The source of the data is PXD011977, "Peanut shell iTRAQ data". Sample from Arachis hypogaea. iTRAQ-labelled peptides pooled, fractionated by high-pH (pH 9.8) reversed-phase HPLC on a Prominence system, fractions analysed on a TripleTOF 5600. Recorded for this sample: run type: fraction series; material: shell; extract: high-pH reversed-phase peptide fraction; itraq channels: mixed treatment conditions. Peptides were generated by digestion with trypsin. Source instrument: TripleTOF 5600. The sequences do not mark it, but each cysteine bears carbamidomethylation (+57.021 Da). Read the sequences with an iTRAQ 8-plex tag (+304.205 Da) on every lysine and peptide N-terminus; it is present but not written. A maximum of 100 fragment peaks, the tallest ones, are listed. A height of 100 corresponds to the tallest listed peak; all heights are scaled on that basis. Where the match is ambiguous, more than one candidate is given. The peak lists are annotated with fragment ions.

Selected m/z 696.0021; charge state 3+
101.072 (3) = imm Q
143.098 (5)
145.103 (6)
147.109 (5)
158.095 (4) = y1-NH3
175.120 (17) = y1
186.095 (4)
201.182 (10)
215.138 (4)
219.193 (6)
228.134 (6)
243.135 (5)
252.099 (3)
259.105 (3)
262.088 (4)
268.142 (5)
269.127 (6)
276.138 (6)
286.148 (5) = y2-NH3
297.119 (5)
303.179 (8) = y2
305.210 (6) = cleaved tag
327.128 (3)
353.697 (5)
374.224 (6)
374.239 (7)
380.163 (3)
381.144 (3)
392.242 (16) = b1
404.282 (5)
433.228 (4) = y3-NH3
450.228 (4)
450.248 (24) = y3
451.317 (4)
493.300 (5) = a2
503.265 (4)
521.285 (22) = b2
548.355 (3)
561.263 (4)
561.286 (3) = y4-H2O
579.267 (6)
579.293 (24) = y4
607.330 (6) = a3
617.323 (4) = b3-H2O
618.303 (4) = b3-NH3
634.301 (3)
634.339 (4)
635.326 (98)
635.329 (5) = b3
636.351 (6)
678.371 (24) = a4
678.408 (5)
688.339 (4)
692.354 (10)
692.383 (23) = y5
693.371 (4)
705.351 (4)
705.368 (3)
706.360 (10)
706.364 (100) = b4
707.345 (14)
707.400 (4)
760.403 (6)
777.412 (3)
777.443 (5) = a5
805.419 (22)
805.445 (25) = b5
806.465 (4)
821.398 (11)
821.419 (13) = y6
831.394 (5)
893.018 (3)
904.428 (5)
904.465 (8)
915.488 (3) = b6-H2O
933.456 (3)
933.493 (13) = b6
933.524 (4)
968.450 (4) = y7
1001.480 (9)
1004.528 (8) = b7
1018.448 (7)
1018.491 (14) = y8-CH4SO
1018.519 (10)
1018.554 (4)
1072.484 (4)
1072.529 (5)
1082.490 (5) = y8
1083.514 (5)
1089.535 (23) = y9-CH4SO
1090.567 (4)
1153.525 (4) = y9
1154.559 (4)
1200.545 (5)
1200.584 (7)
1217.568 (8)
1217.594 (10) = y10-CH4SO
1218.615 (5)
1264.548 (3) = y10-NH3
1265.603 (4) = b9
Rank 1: SENAVQANM[+15.9949]ELEFQR (prob. 99%)
PTMs: oxidation on M9
Chemical formula: C80[13C]7H140N25[15N]O31S
Calculated monoisotopic mass: 2085.0104 Da
Precursor mass error: -12.4 ppm
Share of listed intensity explained: 49%
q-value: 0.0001
Order not fixed by the main ion series: none